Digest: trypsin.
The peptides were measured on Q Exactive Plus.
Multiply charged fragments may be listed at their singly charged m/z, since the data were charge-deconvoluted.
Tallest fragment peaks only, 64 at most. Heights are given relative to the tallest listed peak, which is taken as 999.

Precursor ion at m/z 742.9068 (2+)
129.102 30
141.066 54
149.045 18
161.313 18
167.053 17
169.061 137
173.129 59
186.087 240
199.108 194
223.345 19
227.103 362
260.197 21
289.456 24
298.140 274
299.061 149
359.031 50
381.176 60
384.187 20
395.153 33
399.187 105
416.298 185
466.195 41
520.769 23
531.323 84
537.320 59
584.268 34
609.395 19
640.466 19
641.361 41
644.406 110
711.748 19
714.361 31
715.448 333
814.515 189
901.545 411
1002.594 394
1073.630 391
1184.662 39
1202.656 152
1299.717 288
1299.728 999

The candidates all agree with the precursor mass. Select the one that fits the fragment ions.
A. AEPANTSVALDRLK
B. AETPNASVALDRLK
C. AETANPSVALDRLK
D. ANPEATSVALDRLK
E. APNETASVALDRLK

D, which is ANPEATSVALDRLK.

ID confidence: 99%
Fragment matches:
* 129.102 = y1-H2O
* 169.061 = b2-NH3
* 186.087 = b2
* 199.108 = internal PE-CO
* 227.103 = internal PE
* 260.197 = y2
* 298.140 = internal PEA
* 395.153 = b4-NH3
* 399.187 = internal PEAT
* 416.298 = y3
* 466.195 = b5-NH3
* 531.323 = y4
* 537.320 = y10++
* 584.268 = b6
* 641.361 = y12-H2O++
* 644.406 = y5
* 715.448 = y6
* 814.515 = y7
* 901.545 = y8
* 1002.594 = y9
* 1073.630 = y10
* 1184.662 = y11-H2O
* 1299.728 = y12